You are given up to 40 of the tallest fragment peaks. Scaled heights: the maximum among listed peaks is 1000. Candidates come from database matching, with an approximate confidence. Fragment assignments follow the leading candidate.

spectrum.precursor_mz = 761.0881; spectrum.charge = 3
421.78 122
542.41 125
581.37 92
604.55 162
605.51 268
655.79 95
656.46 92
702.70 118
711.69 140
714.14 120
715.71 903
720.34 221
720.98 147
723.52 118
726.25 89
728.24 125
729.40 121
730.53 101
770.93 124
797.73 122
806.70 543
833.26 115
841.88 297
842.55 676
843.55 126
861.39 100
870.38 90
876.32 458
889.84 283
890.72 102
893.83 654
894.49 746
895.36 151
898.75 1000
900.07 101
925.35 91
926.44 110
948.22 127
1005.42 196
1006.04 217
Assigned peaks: 655.79 y12++ | 770.93 y14++ +TE | 806.70 y15++ +A | 841.88 y16++ +A | 898.75 y17++ +I | 948.22 y18++ +V | 1006.04 y19++ +D | 861.39 b17++ | 581.37 b6-H2O | 421.78 y8++ or b9++ | 542.41 y10++ or y5-H2O | 720.34 y13++ or b14++ | 842.55 y8 or b9
Assignment: ASIDVIAATENIKLPNAGTQVR
Match confidence: confident
Lower-ranked matches: -
Mods: none
Precursor error: -0.6 ppm
Bond coverage: 8 of 21
Protein match: Integrin alpha-6 (ITGA6, E1BFQ6)
Location: 1016-1037
Taxon: Bos taurus
Observed mass: 2280.242 Da
Order not fixed by the main ion series: A1-I3, T9-E10, N11-A17, G18-R22

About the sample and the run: The sample originates from Bos taurus. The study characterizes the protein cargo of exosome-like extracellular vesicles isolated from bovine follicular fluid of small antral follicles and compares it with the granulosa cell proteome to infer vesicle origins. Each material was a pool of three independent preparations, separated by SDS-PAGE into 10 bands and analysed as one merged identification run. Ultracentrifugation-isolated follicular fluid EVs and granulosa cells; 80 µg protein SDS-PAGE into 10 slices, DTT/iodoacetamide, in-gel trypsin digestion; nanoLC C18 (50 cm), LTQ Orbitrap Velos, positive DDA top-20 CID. Experimental condition: material: follicular fluid extracellular vesicles; setting: small antral follicles 3-6 mm; extract: SDS-PAGE 10 bands, in-gel trypsin digest. For digestion, trypsin was used. Run on LTQ Orbitrap Velos. Expect fragment mass errors of up to 0.5 m/z.